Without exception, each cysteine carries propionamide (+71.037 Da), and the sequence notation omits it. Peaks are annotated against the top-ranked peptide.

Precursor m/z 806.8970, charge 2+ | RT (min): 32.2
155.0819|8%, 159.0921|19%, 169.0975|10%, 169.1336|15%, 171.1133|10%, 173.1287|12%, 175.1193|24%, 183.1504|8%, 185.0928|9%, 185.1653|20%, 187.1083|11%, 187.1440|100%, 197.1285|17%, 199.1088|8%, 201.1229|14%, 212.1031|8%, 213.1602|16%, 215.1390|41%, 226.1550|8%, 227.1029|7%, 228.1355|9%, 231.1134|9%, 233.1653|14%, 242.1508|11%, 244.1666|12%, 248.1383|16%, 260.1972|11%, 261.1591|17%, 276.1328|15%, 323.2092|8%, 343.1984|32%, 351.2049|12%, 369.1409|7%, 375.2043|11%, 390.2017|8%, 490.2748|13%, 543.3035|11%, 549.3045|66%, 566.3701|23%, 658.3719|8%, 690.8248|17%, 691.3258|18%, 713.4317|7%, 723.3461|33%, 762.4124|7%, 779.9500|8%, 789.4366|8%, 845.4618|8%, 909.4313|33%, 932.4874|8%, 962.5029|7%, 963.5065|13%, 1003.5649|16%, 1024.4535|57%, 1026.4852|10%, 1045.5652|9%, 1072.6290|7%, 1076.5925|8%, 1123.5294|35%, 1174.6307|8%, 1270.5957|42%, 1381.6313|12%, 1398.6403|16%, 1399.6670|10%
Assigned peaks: a2 187.1440, y5 549.3045, y8 1024.4535, y10 1270.5957, b2 215.1390, y9 1123.5294, y6 723.3461, y7 909.4313, b3 343.1984, imm(W) 159.0921, y11-NH3++ 691.3258, b2-H2O 197.1285, y11-H2O++ 690.8248, int(QF-CO) 248.1383, y11 1398.6403, int(QF) 276.1328, b4 490.2748, y11-NH3 1381.6313, y3 351.2049, int(IQ) 242.1508, int(QFV) 375.2043, int(PT-CO) 171.1133, int(PT) 199.1088
Rank 1: TIQFVDWCPTGFK
How sure: confident, 99%
Mods: only the fixed ones; Chemical formula: C76H109N17O20S; Calculated mass: 1611.7756 Da; Bond coverage: 8 of 12; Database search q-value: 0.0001; Order taken from the database: T1-I2, P9-T10, G11-K13

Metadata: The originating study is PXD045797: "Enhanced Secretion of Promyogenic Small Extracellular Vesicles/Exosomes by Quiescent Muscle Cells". Species sampled: Mus musculus. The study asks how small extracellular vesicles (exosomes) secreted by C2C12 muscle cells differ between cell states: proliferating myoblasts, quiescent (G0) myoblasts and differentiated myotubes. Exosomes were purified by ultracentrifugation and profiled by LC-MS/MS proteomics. Sample details: strain: C2C12A2 myoblast subclone; material: small extracellular vesicles (exosomes) from culture supernatant; extract: ultracentrifugation exosome pellet, SDS-PAGE in-gel trypsin digest. Protease used: trypsin. Fragmentation was carried out by HCD, with Orbitrap Exploris 240 as the instrument.